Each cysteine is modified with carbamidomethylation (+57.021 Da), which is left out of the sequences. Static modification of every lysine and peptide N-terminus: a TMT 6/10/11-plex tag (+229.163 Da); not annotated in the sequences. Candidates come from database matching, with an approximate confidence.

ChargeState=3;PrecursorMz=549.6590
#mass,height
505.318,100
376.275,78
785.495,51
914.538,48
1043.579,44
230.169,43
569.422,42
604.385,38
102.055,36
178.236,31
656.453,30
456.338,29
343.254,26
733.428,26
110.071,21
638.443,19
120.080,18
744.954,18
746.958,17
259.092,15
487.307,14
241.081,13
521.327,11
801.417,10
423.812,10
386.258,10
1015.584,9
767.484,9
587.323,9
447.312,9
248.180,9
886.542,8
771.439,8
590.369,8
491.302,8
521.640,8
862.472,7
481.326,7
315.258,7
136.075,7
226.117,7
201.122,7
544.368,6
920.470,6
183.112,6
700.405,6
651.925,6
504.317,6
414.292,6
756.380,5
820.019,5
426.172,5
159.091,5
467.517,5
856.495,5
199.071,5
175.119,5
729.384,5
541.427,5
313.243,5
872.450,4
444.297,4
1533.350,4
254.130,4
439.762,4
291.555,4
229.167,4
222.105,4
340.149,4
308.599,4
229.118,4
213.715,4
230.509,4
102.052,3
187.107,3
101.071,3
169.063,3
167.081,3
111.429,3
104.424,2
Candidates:
1. ILLSEEEVEK	very strong, 99%
Matched intensity: 65%
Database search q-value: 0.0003
Protein's organism: Felis catus
Observed mass: 1645.955 Da
Residues the ladder does not order: none
Identified fragments: 102.055: Imm-E; 183.112: int(LS-H2O); 201.122: int(LS); 229.118: int(EV); 230.169: cleaved tag; 241.081: int(EE-H2O); 259.092: int(EE); 315.258: a1; 343.254: b1; 376.275: y1; 456.338: b2; 487.307: y2-H2O; 505.318: y2; 541.427: a3; 569.422: b3; 604.385: y3; 638.443: b4-H2O; 656.453: b4; 733.428: y4; 767.484: b5-H2O; 785.495: b5; 862.472: y5; 886.542: a6; 914.538: b6; 1015.584: a7; 1043.579: b7

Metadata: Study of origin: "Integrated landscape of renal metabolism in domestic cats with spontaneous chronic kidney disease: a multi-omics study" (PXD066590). Sample from Felis catus. Sample details: material: kidney cortex. Protease: trypsin. Instrument: Orbitrap Fusion Lumos.